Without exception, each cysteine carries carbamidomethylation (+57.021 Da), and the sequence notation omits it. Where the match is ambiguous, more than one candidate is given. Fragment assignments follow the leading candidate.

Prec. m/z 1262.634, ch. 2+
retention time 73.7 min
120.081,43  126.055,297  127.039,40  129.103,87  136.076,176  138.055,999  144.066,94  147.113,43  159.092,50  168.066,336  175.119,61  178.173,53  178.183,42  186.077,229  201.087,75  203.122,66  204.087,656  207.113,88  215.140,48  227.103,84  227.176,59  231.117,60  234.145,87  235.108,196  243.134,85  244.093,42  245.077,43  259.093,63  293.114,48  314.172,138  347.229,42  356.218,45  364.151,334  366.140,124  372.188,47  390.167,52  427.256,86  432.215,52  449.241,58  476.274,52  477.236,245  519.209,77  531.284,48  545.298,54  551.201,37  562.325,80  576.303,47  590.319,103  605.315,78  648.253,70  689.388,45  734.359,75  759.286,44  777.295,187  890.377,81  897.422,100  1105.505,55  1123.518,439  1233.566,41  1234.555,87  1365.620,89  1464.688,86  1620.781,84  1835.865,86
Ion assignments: y(1)+ (147.113); y(2)+ (234.145); y(3)+ (347.229); y(4)+ (476.274); y(5)+ (605.315); y(6)+ (734.359); y(7)+ (897.422); y(9)+ (1123.518); y(11)+ (1365.620); y(12)+ (1464.688); y(14)+ (1620.781); y(16)+ (1835.865); b(2)+ (235.108); b(3)+ (364.151); b(4)+ (477.236); b(5)+ (590.319); b(6)+ (689.388); y(1)-H2O+ (129.103); y(9)-H2O+ (1105.505); y(10)-H2O+ (1233.566); y(10)-NH3+ (1234.555); a(2)+ (207.113); a(4)+ (449.241); a(5)+ (562.325); internal AEL (314.172); internal ELL (356.218); internal VSQG (372.188); internal PEY (390.167); internal AELL (427.256); internal PEYE (519.209); internal EYEE (551.201); internal PEYEE (648.253); internal PEYEEE (777.295); Imm-Y (136.076)
Candidate peptides:
1. YAELLVSQGVVNQPEYEEEISK - confident, 99%
Modifications: none; Elemental formula: C112H174N26O40; Intensity explained: 47%; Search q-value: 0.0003; Order not fixed by the main ion series: Y1-A2, S7-Q8, G9-V10, N12-Q13, P14-E15

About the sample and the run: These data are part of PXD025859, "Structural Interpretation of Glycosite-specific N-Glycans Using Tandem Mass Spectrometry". Sample conditions: organism: Mus musculus; material: brain; treatment: sialidase. Proteins were digested with trypsin. Instrument and fragmentation method: Orbitrap Fusion Lumos, HCD.